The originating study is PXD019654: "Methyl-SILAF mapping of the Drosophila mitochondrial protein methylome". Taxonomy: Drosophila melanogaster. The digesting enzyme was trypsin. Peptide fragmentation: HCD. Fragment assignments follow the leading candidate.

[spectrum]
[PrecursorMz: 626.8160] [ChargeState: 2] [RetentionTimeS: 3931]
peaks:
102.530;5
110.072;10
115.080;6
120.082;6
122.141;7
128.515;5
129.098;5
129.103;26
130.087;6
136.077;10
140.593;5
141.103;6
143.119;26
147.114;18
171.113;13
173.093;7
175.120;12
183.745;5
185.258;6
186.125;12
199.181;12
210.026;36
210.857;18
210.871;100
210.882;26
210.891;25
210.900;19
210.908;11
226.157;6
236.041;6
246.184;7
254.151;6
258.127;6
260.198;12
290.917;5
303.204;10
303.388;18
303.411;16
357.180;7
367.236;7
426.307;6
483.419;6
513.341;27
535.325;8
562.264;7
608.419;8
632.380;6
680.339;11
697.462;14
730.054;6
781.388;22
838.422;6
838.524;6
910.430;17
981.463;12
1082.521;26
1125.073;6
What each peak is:
136.077 → imm Y
143.119 → a2
171.113 → b2
175.120 → y1
254.151 → b3-H2O
680.339 → y5
781.388 → y6
910.430 → y7
981.463 → y8
1082.521 → y9
Top hit: AVTAETYDQVR
Estimated probability: 0.99
Mods: none | Formula: C53H85N15O20 | Precursor error: +6.3 ppm | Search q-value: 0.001 | Residues the ladder does not order: A1-V2, Y7-V10